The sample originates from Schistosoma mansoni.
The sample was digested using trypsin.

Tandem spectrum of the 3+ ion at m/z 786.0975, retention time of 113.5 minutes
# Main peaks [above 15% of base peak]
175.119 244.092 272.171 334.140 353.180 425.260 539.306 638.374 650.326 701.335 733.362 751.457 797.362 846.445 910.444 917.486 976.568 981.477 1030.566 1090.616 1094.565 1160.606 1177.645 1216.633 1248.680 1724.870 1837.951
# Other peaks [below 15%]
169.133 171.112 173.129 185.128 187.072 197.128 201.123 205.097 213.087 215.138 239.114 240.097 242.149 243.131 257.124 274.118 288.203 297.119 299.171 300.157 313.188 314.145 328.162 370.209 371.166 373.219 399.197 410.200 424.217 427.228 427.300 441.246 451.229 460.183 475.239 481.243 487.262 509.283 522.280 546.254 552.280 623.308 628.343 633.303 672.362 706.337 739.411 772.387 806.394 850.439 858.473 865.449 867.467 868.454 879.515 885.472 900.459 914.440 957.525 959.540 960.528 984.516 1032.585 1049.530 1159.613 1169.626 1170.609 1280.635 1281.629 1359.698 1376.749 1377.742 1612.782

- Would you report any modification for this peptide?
  The answer is no.

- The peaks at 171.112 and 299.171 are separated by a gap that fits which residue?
  Between the peaks lies a gap of 128.059, matching glutamine (Q), for which the residue mass is 128.059.

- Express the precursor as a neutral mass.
  The expression (m/z − 1.00728) × 3 evaluates to 2355.271 Da.

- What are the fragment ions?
  y(8) 976.568, y(6) 751.457, y(1) 175.119, y(11) 1248.680, y(10) 1177.645, y(5) 638.374, y(4) 539.306, y(9) 1090.616, y(10)-NH3 1160.606, y(3) 425.260, b(4) 427.228, b(3) 299.171, y(7) 879.515, internal-QQLA 441.246, internal-QQL 370.209, y(8)-NH3 959.540, internal-GQQ 314.145, internal-QLA 313.188, y(2) 288.203, internal-AQQ 328.162, y(12) 1376.749, b(7) 739.411, b(8) 867.467, y(4)-NH3 522.280, b(2) 171.112, b(8)-NH3 850.439, b(4)-NH3 410.200

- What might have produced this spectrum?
  * LGQQLAQQLQASNPQLVNHLR (prob. 99%)
Apparently also in the isolation window: GSFGELALM(+15.99)YNTPR, charge 2, m/z 786.38; its peaks: y(2) 272.171, y(3) 373.219, y(4) 487.262, y(5) 650.326, y(6) 797.362, y(7) 910.444, y(8) 981.477, y(9) 1094.565, y(11) 1280.635